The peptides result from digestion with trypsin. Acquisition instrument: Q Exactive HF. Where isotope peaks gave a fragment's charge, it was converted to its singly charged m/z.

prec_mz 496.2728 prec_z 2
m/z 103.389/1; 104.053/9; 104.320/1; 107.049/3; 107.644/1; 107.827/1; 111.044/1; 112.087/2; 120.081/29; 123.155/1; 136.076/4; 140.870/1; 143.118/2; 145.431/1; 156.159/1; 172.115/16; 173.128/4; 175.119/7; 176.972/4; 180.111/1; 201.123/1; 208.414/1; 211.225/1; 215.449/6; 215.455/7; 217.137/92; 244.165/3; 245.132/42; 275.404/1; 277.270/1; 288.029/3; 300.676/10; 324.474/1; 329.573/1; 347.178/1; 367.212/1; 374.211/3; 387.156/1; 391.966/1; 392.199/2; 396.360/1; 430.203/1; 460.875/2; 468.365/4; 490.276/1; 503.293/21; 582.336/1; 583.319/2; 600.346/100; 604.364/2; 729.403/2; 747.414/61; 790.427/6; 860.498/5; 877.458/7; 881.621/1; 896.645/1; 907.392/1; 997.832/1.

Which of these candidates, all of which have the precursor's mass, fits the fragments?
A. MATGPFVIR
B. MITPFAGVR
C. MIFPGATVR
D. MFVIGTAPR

Pick C, MIFPGATVR.

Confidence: very strong
What each peak is:
175.119	y1
503.293	y5
600.346	y6
300.676	y6^2
747.414	y7
374.211	y7^2
860.498	y8
245.132	b2
392.199	b3
582.336	y6-H2O
583.319	y6-NH3
729.403	y7-H2O
217.137	a2
173.128	internal TV-CO
201.123	internal TV
104.053	immonium M
112.087	immonium R-NH3
120.081	immonium F